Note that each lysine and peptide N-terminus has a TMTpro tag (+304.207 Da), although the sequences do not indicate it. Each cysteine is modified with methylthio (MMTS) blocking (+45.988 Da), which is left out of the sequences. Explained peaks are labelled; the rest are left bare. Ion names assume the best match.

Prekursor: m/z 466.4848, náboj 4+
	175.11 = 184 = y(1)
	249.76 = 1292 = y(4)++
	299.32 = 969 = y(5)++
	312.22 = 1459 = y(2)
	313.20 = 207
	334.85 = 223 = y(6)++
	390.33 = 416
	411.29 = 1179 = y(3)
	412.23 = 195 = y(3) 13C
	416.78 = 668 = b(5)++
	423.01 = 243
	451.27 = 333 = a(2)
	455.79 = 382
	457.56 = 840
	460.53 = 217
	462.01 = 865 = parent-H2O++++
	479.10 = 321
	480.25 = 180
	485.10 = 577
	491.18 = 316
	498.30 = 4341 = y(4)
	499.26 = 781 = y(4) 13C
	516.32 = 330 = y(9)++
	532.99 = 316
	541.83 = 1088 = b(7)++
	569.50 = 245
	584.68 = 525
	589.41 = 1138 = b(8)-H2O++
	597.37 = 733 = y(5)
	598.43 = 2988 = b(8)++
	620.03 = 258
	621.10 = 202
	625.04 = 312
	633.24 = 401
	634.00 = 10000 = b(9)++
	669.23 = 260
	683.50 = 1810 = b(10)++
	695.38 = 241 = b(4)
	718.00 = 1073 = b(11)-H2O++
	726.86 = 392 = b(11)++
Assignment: SSSEHCTLAVSVHR
Match probability: 99%
Could also be: none in contention
Monoisotopic mass: 1861.9099 Da
Error: +0.1 ppm
Matched intensity: 84%
Backbone bonds with an ion: 9 of 13
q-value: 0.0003
From protein: ALK tyrosine kinase receptor (ALK, Q9UM73)
Protein positions: 340-353
Observed mass: 1861.910 Da
Residues whose order the peaks leave open: S1-E4, C6-T7

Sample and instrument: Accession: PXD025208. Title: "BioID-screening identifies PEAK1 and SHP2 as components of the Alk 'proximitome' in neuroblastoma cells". The biological source of the sample is Homo sapiens. Digest: trypsin. Mass spectrometer Orbitrap Fusion Lumos, fragmentation CID. The fragment scans are low resolution (about ±0.5 m/z).